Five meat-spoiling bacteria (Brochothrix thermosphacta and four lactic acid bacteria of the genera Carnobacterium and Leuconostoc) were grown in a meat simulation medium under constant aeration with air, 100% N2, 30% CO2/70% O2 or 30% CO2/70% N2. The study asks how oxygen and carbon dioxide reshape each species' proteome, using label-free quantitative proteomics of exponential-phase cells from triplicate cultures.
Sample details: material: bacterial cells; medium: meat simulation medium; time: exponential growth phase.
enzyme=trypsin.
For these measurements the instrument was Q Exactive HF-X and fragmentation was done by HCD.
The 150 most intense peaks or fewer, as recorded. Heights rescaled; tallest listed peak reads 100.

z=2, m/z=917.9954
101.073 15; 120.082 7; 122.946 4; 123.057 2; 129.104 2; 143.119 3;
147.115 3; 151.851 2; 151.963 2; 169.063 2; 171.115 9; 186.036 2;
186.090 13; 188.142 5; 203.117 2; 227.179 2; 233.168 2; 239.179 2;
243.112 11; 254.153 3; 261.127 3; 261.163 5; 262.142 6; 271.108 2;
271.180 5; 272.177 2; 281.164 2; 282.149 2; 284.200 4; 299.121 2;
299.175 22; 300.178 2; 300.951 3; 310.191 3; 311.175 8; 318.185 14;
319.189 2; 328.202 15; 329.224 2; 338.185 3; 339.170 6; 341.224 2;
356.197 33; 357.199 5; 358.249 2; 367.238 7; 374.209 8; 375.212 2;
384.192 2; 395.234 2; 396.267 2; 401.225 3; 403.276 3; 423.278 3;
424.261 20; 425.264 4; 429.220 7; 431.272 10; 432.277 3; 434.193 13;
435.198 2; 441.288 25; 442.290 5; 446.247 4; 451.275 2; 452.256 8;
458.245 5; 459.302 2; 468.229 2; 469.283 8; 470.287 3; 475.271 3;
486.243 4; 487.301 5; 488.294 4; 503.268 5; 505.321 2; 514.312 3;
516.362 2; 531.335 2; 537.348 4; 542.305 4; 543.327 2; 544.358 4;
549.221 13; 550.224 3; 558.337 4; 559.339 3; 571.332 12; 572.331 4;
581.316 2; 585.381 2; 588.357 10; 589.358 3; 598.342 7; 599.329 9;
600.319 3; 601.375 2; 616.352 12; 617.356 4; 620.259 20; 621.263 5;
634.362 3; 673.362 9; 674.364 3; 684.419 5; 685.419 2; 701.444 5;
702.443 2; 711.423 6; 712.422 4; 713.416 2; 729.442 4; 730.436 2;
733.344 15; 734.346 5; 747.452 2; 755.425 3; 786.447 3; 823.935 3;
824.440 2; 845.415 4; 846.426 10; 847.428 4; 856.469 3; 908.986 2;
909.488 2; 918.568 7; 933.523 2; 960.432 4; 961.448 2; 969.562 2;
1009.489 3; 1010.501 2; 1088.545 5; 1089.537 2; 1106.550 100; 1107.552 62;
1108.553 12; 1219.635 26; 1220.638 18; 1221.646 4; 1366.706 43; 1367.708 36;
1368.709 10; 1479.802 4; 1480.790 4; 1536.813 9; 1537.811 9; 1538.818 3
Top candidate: IGQGIFLPYLLADGDDK, 99%
Modifications: none; Precursor error: +13.6 ppm; Explained intensity: 77%; Bond coverage: 14 of 16; Measured neutral mass: 1833.976 Da; Stretches of unproven order: I1-G2, G14-D15
Assignments:
| m/z | ion |
|---|---|
| 101.073 | Q immonium |
| 120.082 | F immonium |
| 129.104 | y1-H2O |
| 143.119 | a2 |
| 147.115 | y1 |
| 171.115 | b2 |
| 186.090 | int(GQ) |
| 227.179 | int(LL) |
| 233.168 | int(IF-CO) |
| 243.112 | int(GQG) |
| 261.127 | int(PY) |
| 261.163 | int(IF) |
| 262.142 | y2 |
| 271.180 | a3 |
| 281.164 | b3-H2O |
| 282.149 | b3-NH3 |
| 299.175 | b3 |
| 300.178 | b3 M+1 |
| 318.185 | int(GIF) |
| 319.189 | int(GIF) M+1 |
| 328.202 | a4 |
| 338.185 | b4-H2O |
| 339.170 | b4-NH3 |
| 356.197 | b4 |
| 357.199 | b4 M+1 |
| 374.209 | int(LPY) |
| 375.212 | int(LPY) M+1 |
| 431.272 | int(GIFL) |
| 432.277 | int(GIFL) M+1 |
| 434.193 | y4 |
| 435.198 | y4 M+1 |
| 441.288 | a5 |
| 442.290 | a5 M+1 |
| 446.247 | int(QGIF) |
| 451.275 | b5-H2O |
| 452.256 | b5-NH3 |
| 469.283 | b5 |
| 470.287 | b5 M+1 |
| 487.301 | int(LPYL) |
| 549.221 | y5 |
| 550.224 | y5 M+1 |
| 558.337 | int(PYLLA) |
| 559.339 | int(PYLLA) M+1 |
| 588.357 | a6 |
| 589.358 | a6 M+1 |
| 598.342 | b6-H2O |
| 599.329 | b6-NH3 |
| 616.352 | b6 |
| 617.356 | b6 M+1 |
| 620.259 | y6 |
| 621.263 | y6 M+1 |
| 673.362 | int(PYLLAD) |
| 674.364 | int(PYLLAD) M+1 |
| 701.444 | a7 |
| 702.443 | a7 M+1 |
| 711.423 | b7-H2O |
| 712.422 | b7-H2O M+1 |
| 729.442 | b7 |
| 733.344 | y7 |
| 734.346 | y7 M+1 |
| 823.935 | y15-H2O^2+ |
| 824.440 | y15-H2O^2+ M+1 |
| 846.426 | y8 |
| 847.428 | y8 M+1 |
| 908.986 | parent-H2O^2+ |
| 909.488 | parent-NH3^2+ |
| 1009.489 | y9 |
| 1088.545 | y10-H2O |
| 1106.550 | y10 |
| 1107.552 | y10 M+1 |
| 1108.553 | y10 M+2 |
| 1219.635 | y11 |
| 1220.638 | y11 M+1 |
| 1221.646 | y11 M+2 |
| 1366.706 | y12 |
| 1367.708 | y12 M+1 |
| 1368.709 | y12 M+2 |
| 1479.802 | y13 |
| 1536.813 | y14 |
| 1537.811 | y14 M+1 |
| 1538.818 | y14 M+2 |